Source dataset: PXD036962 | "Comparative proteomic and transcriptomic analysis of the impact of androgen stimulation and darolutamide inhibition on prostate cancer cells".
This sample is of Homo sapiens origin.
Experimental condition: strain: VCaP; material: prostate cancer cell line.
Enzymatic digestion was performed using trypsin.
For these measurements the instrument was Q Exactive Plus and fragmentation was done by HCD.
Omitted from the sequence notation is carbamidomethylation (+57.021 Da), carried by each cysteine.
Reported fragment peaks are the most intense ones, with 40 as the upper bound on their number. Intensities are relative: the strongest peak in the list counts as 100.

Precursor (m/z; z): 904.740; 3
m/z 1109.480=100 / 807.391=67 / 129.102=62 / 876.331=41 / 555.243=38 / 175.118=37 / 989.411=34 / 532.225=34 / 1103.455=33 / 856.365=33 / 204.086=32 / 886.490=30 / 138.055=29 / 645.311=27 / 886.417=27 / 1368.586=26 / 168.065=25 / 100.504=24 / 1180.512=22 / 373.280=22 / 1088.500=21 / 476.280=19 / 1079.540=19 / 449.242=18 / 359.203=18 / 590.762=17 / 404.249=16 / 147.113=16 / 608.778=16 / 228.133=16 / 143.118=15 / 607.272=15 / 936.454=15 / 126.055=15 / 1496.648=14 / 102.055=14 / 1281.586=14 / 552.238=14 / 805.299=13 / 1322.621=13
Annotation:
175.12,y(1) +R
359.20,y(3) +SP
1109.48,y(9)
555.24,y(9)++
1180.51,y(10) +A
590.76,y(10)++
1281.59,y(11) +T
1368.59,y(12) +S
1496.65,y(13) +Q
805.30,b(6)
876.33,b(7) +A
989.41,b(8) +I
1103.46,b(9) +N
552.24,b(9)++
608.78,b(10)++ +I
228.13,IN internal
102.06,imm. E
Match: KECEEEAINIQSTAPEEEHESPR [0.99]
Calculated mass: 2711.1981 Da | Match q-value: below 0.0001 | Taxon: Homo sapiens | Measured neutral mass: 2711.198 Da | Stretches of unproven order: K1-E6, P15-E20, S21-P22